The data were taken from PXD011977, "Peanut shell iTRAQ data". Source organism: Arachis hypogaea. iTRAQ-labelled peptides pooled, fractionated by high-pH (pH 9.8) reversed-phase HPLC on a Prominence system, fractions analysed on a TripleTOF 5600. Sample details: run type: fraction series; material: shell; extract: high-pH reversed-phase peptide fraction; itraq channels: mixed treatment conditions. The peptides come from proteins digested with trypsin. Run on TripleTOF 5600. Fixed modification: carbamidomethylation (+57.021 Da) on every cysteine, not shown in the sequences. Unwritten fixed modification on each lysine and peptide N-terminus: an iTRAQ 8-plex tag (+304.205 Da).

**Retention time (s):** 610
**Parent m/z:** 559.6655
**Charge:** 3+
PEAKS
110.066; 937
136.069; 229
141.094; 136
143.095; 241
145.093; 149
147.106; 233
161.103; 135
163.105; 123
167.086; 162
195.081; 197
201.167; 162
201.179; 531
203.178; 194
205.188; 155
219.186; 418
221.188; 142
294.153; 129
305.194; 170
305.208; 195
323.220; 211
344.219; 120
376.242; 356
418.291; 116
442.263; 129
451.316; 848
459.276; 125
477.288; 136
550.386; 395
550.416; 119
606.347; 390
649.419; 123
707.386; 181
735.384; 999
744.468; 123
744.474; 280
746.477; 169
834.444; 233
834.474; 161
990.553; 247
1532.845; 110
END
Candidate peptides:
  ATEEVVGHVK: 0.99
Molecular formula: C60[13C]14H125N19[15N]2O22 | Matched intensity: 40% | Bond coverage: 9 of 9 | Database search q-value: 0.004 | Observed mass: 1675.975 Da
Peak labels: int(VGH) = 294.153; b1 = 376.242; y1 = 451.316; b2 = 477.288; y2 = 550.386; b3 = 606.347; a4 = 707.386; b4 = 735.384; y4 = 744.468; b5 = 834.444; b7 = 990.553